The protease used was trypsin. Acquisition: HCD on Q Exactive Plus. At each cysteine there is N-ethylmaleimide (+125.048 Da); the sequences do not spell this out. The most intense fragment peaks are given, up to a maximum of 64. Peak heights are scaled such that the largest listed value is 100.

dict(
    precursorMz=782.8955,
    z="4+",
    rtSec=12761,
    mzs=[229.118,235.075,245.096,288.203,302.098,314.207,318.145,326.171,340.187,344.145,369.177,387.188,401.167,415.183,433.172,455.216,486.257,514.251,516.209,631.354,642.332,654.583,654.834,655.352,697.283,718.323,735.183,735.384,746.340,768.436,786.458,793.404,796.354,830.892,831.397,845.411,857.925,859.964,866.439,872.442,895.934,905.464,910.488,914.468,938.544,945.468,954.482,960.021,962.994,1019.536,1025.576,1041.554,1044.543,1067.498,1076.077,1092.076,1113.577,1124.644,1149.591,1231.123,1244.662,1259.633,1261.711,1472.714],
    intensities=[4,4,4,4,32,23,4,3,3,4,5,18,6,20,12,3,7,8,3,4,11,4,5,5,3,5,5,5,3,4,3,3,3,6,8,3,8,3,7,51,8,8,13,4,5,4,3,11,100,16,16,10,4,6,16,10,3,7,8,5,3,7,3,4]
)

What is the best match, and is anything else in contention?
ADDIVPGYDTYVTNELTHVSGLLHTELR
Est. probability: 99%

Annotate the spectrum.
229.12 → internal DI
288.20 → y2
302.10 → b3
318.15 → internal PGY
344.15 → internal DDI
387.19 → a4
415.18 → b4
433.17 → internal PGYD
486.26 → a5
514.25 → b5
631.35 → y11++
655.35 → y5
697.28 → internal PGYDTY
768.44 → y6
831.40 → b8
859.96 → y15++
872.44 → y23+++
905.46 → y24+++
910.49 → y16++
938.54 → y8
960.02 → y17++
1025.58 → y9
1041.55 → y18++
1092.08 → y19++
1124.64 → y10
1149.59 → y20++
1231.12 → y21++
1259.63 → y22++
1261.71 → y11

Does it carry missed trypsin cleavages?
No missed sites.

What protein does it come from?
Non-specific lethal 1, isoform M (nsl1, E2QD16), residues 577 to 604 (not unique: other genes encoding it, 2).

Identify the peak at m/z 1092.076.
The peak at m/z 1092.076 is the ion y19++, which here means the last 19 residues (TYVTNELTHVSGLLHTELR), charge 2+.